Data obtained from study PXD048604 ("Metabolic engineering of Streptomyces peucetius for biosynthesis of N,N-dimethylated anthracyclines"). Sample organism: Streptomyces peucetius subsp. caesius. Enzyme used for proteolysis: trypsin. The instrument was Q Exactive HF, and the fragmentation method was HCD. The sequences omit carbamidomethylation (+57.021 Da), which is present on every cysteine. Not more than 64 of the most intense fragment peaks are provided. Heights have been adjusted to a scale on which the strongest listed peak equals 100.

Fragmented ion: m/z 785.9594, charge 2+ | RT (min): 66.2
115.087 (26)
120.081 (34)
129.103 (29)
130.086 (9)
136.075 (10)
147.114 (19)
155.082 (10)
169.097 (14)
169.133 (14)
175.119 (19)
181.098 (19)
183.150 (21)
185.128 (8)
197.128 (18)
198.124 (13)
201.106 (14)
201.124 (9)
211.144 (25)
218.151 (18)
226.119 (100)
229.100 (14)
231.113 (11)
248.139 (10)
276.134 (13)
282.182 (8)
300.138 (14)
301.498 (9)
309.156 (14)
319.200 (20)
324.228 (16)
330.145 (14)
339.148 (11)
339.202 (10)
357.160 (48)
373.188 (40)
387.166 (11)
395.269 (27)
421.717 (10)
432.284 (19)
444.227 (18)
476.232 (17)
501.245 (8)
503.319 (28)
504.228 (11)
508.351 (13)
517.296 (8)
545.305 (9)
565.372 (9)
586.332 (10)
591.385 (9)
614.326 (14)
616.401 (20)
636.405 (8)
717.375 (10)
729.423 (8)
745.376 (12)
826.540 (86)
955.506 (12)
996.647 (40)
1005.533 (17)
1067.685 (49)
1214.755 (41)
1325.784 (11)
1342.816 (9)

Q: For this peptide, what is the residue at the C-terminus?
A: That is lysine (K).

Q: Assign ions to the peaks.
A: y1 (147.114), y2 (218.151), y3 (319.200), y4 (432.284), y5 (503.319), y6 (616.401), y8 (826.540), y10 (996.647), y11 (1067.685), y12 (1214.755), y13 (1342.816), b2 (229.100), b3 (357.160), b4 (504.228), b7 (745.376), b9 (955.506), y1-H2O (129.103), y1-NH3 (130.086), y2-NH3 (201.124), y13-NH3 (1325.784), b3-H2O (339.148), a2 (201.106), a4 (476.232), a7 (717.375), internal LP-CO (183.150), internal IA (185.128), internal PQ-CO (198.124), internal LP (211.144), internal PQ (226.119), internal QF-CO (248.139), internal QF (276.134), internal LPI (324.228), internal AGLP (339.202), internal PQF (373.188), internal PIIA (395.269), internal PQFA (444.227), internal PQFAG (501.245), internal PIIAL (508.351), internal PQFAGL (614.326), imm F (120.081)

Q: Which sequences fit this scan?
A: MPQFAGLPIIALTAK (secure)

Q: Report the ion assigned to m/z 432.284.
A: m/z 432.284 is due to y4, that is, the last 4 residues (LTAK), charge 1+.

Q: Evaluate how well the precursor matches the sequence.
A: The calculated m/z equals 785.9549; accordingly, the error equals +5.7 ppm.